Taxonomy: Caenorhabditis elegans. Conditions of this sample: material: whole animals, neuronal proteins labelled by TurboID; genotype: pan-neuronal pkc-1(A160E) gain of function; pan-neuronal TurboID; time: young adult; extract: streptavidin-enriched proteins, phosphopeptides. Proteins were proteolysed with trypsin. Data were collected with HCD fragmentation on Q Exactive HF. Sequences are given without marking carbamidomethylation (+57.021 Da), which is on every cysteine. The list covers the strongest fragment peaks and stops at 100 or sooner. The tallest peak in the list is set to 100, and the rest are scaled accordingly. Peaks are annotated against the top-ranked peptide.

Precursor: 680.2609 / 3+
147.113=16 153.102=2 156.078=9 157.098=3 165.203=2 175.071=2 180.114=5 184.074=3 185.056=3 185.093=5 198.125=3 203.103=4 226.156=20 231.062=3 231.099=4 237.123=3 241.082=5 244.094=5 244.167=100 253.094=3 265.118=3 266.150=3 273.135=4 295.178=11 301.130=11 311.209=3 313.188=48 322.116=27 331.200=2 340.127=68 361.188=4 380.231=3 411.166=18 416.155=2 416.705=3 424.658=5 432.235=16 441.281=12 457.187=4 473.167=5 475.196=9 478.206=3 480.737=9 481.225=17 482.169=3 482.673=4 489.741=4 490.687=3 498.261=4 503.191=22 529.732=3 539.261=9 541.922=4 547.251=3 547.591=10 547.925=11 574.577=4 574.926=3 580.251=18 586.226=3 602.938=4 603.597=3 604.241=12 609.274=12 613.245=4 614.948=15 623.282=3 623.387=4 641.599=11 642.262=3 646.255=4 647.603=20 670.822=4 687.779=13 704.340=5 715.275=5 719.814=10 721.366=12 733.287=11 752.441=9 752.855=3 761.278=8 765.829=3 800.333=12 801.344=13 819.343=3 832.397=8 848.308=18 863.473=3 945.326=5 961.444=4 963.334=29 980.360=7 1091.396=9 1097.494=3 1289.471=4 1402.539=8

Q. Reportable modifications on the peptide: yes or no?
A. Yes. Modification entry: phosphorylation on S11 and phosphorylation on S14.

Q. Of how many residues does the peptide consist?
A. Length: 16 residues.

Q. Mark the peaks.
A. 147.113 -> y1 +K, 244.167 -> y2 +P, 411.166 -> y3 +S[+79.9663], 539.261 -> y4 +K, 819.343 -> y6 +S[+79.9663]L, 340.127 -> b3 +SDH, 503.191 -> b4 +Y, 604.241 -> b5 +T, 733.287 -> b6 +E, 848.308 -> b7 +D, 424.658 -> b7++, 963.334 -> b8 +D, 482.169 -> b8++, 1091.396 -> b9 +Q, 226.156 -> y2-H2O, 313.188 -> y3-H3PO4, 157.098 -> y3-H3PO4++, 441.281 -> y4-H3PO4, 721.366 -> y6-H3PO4, 361.188 -> y6-H3PO4++, 489.741 -> y8-H3PO4++, 547.251 -> y9-H3PO4++, 719.814 -> y12-H3PO4++, 185.056 -> b2-H2O, 322.116 -> b3-H2O, 586.226 -> b5-H2O, 715.275 -> b6-H2O, 945.326 -> b8-H2O, 473.167 -> b8-H2O++, 1289.471 -> b11-H3PO4, 1402.539 -> b12-H3PO4, 765.829 -> b13-H3PO4++, 175.071 -> a2, 475.196 -> a4, 647.603 -> parent-H3PO4+++, 203.103 -> internal-TE-CO, 231.062 -> internal-DD, 231.099 -> internal-TE, 237.123 -> internal-YT-CO, 244.094 -> internal-DQ, 253.094 -> internal-DH, 265.118 -> internal-YT, 273.135 -> internal-HY-CO, 301.130 -> internal-HY, 416.155 -> internal-DHY

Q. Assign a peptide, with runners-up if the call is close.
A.
1) SDHYTEDDQES[+79.9663]LKS[+79.9663]PK (99%)

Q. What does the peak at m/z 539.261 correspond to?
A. m/z 539.261 is identified as y4, representing the last 4 residues (KSPK), charge 1+.

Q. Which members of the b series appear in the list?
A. b3, b4, b5, b6, b7, b8 and b9.

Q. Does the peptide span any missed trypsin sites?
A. The peptide has 1, after K13.

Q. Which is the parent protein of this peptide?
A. AO13 ankyrin (unc-44, Q17343), residues 3937 to 3952.